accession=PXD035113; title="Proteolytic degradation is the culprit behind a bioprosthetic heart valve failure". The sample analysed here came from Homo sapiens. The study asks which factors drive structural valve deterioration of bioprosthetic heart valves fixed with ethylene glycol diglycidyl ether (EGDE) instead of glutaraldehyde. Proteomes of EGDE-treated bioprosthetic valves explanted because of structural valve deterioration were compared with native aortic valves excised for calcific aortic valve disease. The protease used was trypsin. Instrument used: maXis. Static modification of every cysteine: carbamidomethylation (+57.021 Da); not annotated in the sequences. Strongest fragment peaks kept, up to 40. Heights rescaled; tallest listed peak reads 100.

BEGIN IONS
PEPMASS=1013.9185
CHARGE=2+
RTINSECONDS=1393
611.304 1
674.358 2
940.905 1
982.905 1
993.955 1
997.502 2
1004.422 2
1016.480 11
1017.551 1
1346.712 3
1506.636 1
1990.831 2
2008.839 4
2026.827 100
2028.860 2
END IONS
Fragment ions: 1506.64 = y13 | 2026.83 = precursor
Best candidate: MPYECGPSLDVCAQDER
Certainty: 0.60
Other contenders: -